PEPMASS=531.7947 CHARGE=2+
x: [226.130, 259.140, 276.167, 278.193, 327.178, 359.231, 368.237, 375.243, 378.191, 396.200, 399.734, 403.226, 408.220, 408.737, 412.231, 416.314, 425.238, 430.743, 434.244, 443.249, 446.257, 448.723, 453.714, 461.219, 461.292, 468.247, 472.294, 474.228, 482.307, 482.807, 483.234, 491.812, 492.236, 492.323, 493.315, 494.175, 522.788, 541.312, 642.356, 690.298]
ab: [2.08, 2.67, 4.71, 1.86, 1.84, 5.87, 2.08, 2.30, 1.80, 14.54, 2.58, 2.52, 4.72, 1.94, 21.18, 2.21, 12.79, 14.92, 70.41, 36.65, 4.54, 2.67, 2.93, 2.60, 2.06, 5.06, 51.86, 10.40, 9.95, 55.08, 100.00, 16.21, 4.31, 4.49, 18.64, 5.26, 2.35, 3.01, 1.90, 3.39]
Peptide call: K[Label:2H(4)]DR[Label:13C(6)]T[Phospho]PPPR[Label:13C(6)] (confident)
Modifications: a SILAC label on K1, a heavy SILAC label on R3, phosphorylation on T4 and a heavy SILAC label on R8; Chemical formula: C29[13C]12H68[2H]4N15O15P; Monoisotopic mass: 1061.5724 Da; Neutral mass: 1061.575 Da; Order not shown by the fragments: K1-D2, R3-T4, P7-R8
Peaks accounted for: [(278.193, "y2"), (359.231, "y6-H3PO4^2"), (375.243, "y3"), (408.220, "y6^2"), (472.294, "y4"), (482.807, "p-H3PO4^2"), (493.315, "b4-H3PO4"), (522.788, "p-H2O^2")]

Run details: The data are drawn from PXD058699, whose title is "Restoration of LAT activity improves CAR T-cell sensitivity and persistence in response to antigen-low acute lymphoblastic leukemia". Taxon: Homo sapiens. Recorded for this sample: strain: Jurkat (CD22BBz CAR clone) co-incubated with NALM6; material: cells; time: 15 min co-incubation; extract: phosphopeptides (TiO2 and Fe-NTA enrichment); fraction: high pH fraction 11. Proteolysis was carried out with trypsin. Mass spectrometer Q Exactive HF-X, fragmentation HCD.